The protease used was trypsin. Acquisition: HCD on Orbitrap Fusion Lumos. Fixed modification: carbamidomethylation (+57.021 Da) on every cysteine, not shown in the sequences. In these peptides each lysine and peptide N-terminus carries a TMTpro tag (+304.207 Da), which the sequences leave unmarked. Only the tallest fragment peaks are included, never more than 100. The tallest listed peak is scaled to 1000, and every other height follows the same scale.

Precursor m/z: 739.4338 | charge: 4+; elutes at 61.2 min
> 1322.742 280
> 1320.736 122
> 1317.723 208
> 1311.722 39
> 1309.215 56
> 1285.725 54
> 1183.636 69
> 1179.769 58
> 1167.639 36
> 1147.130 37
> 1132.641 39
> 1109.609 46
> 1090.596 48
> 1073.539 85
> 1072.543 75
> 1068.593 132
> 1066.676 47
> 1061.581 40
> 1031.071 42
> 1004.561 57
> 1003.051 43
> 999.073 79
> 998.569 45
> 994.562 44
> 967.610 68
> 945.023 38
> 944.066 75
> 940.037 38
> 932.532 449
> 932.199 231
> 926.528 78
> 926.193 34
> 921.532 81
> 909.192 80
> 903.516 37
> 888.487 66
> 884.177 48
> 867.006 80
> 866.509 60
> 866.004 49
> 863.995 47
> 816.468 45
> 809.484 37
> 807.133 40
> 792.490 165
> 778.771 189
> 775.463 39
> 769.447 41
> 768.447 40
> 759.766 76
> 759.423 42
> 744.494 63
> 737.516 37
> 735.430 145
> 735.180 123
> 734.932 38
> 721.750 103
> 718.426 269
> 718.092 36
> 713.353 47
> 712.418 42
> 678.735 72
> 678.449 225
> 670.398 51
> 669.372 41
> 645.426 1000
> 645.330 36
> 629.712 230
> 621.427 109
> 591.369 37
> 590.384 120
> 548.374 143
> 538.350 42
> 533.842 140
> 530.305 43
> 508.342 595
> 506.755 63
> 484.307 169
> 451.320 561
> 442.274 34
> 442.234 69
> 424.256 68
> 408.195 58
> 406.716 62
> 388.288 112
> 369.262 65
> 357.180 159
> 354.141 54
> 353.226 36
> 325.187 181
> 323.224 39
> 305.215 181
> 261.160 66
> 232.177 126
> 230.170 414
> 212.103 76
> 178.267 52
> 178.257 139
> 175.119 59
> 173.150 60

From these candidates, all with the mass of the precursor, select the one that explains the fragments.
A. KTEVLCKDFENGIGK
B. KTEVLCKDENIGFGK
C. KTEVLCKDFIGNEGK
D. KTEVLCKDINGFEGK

A (KTEVLCKDFENGIGK).

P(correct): 0.99
Peak identities: cleaved tag (305.215), b1^2+ (369.262), y1 (451.320), b3^2+ (484.307), y2 (508.342), b4^2+ (533.842), b5^2+ (590.384), b7^3+ (591.369), y3 (621.427), b8^3+ (629.712), b6^2+ (670.398), y4 (678.449), b9^3+ (678.735), b10^3+ (721.750), p-H2O^4+ (734.932), p-NH3^4+ (735.180), p-NH3^4+ iso1 (735.430), b1 (737.516), b11^3+ (759.766), y5-NH3 (775.463), b12^3+ (778.771), y5 (792.490), b13^3+ (816.468), y10^2+ (888.487), y6-H2O (903.516), y6 (921.532), b8^2+ (944.066), y11^2+ (945.023), b3 (967.610), y12^2+ (994.562), b4 (1066.676), y7 (1068.593), y14^2+ (1109.609), b5 (1179.769), y8 (1183.636)